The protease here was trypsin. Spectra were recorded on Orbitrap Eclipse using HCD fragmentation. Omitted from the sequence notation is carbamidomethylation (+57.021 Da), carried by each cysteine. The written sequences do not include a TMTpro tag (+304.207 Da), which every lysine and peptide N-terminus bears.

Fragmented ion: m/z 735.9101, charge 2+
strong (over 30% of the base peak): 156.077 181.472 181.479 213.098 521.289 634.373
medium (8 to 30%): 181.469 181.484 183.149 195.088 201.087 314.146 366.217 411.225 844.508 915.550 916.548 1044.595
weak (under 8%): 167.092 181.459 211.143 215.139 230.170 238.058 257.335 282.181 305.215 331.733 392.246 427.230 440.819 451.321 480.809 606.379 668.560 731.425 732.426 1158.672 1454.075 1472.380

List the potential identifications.
SELPIAELTGH (confidence 99%)

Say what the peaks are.
y1+ at 156.08; y2+ at 213.10; y3+ at 314.15; y4+ at 427.23; b1+ at 392.25; b2+ at 521.29; b3+ at 634.37; b4+ at 731.43; b5+ at 844.51; b6+ at 915.55; b7+ at 1044.60; y2-H2O+ at 195.09; a3+ at 606.38; int LP-CO at 183.15; int AE at 201.09; int LP at 211.14; int LT at 215.14; int PIA at 282.18; int PIAE at 411.23; intact tag at 305.22

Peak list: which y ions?
y1, y2, y3 and y4.

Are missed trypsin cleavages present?
No missed cleavages.